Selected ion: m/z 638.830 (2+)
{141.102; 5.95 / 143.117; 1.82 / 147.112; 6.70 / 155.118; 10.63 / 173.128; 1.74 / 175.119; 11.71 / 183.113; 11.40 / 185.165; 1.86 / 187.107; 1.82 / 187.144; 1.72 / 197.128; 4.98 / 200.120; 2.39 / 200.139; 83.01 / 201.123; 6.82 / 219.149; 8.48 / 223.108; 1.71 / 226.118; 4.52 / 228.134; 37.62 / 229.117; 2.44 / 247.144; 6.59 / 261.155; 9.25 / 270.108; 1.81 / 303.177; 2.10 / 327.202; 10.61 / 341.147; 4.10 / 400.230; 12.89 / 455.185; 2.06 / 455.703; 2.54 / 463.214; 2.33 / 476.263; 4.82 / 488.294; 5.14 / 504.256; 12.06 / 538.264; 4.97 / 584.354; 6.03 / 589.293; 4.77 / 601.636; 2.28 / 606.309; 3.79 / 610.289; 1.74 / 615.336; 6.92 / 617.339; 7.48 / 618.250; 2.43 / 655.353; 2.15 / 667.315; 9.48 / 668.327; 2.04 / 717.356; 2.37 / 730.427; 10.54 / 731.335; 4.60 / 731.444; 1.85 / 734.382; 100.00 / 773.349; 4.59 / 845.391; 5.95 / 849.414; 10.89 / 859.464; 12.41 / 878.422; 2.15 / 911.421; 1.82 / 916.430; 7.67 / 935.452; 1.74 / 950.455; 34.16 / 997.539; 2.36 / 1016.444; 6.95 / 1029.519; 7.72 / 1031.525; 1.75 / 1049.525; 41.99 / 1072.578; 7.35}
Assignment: NIVTDPVFSER, probability 0.99
Modified residues: none | Molecular formula: C56H89N15O19 | Monoisotopic mass: 1275.6459 Da | Explained intensity: 62% | From protein: Hypothetical metallo hydrolase (Bd2858, Q6MJC3) | Protein positions: 114-124 | Protein's organism: Bdellovibrio bacteriovorus | Measured neutral mass: 1275.645 Da
Explained peaks: {"y1": 175.12, "y4": 538.26, "y6": 734.38, "y7": 849.41, "y8": 950.46, "y9": 1049.53, "b2": 228.13, "b3": 327.20, "y6-NH3": 717.36, "a2": 200.14, "int VT-CO": 173.13, "int VT-H2O": 183.11, "int PV": 197.13, "int VT": 201.12, "int VF-CO": 219.15, "int VF": 247.14}

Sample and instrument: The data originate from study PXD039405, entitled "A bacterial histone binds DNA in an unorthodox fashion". The sample: organism: Bdellovibrio bacteriovorus; material: cells; extract: whole cell extract; method: Q Exactive, HCD, 120 min gradient. Proteolysis: trypsin. The experiment used HCD for fragmentation.